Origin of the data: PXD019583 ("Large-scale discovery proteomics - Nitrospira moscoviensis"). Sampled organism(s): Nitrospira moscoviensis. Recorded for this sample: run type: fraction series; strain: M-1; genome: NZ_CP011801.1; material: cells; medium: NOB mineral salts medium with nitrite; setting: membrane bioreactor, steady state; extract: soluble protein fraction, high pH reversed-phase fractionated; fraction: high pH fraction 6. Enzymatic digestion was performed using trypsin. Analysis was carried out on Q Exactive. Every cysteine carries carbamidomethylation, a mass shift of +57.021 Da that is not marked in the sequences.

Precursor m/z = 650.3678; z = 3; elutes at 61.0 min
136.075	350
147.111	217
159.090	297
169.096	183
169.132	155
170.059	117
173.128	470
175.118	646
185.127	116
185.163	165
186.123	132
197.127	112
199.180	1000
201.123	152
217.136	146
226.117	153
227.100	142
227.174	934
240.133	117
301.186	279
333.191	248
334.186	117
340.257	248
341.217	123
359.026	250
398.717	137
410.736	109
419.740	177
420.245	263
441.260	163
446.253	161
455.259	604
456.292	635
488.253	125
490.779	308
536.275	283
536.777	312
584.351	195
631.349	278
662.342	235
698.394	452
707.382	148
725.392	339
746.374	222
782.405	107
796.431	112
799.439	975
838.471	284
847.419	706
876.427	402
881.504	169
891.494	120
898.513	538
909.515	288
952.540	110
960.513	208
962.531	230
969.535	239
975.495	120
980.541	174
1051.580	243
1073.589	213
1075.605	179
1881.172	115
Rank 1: ETGRIPALAAAVTNQPAIR - 0.99
Modifications: none
Chemical formula: C84H145N27O26
Precursor mass error: -2.0 ppm
Matched intensity: 46%
Bond coverage: 10 of 18
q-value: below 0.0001
Peak annotations:
799.439: y7
175.118: y1
456.292: y4
455.259: b9++
898.513: y8
173.128: int. VT-CO
698.394: y6
725.392: b7
490.779: b10++
909.515: b9
838.471: b8
1051.580: b11
969.535: y9
962.531: b10-H2O
584.351: y5
169.096: int. PA
419.740: b8++
980.541: b10
446.253: b9-H2O++
226.117: int. QP
201.123: int. VT
707.382: b7-H2O
891.494: b9-H2O
185.127: int. AL
410.736: b8-H2O++
782.405: y7-NH3